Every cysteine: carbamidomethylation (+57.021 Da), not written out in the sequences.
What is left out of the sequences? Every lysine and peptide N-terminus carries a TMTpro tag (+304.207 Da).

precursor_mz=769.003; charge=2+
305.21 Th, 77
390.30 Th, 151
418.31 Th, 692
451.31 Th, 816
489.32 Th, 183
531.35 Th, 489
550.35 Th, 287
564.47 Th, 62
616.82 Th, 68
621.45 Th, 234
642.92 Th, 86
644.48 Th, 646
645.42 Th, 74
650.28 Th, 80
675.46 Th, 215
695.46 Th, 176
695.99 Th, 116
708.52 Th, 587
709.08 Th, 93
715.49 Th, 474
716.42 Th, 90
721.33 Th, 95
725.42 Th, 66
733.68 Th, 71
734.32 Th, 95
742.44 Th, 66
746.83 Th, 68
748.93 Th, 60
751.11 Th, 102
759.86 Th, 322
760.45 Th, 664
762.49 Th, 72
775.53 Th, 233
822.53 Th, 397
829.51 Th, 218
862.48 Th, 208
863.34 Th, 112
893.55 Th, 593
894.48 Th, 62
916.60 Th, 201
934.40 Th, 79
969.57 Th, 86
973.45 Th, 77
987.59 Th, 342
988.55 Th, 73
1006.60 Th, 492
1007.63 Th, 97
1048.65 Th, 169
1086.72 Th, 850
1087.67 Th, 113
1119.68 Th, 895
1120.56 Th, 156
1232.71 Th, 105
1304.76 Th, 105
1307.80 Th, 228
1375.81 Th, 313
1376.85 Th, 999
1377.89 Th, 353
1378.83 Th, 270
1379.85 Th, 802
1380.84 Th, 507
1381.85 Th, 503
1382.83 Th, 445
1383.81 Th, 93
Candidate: LLLANSAVK
Reliability: firm
Alternatives: none close
Modified residues: only the fixed ones; Calculated mass: 1535.9896 Da; Intensity explained: 55%; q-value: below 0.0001; Organism: Streptomyces formicae; Precursor neutral mass: 1535.991 Da; Residues the ladder does not order: none
Matched peaks:
a1	390.30
b1	418.31
y1	451.31
b2	531.35
y2	550.35
y3	621.45
b3	644.48
b3 isotope	645.42
y4	708.52
b4	715.49
b4 isotope	716.42
parent-H2O^2+	760.45
y5	822.53
b5	829.51
y6	893.55
y6 isotope	894.48
b6	916.60
b7-H2O	969.57
b7	987.59
y7	1006.60
y7 isotope	1007.63
b8	1086.72
b8 isotope	1087.67
y8	1119.68
y8 isotope	1120.56

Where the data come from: This one is from Streptomyces formicae. Conditions of this sample: material: whole-cell biomass; medium: SFM agar; time: 5 days growth. Proteolytic enzyme: trypsin. The instrument was Orbitrap Eclipse, and the fragmentation method was CID. Fragment m/z values are accurate only to about 0.5.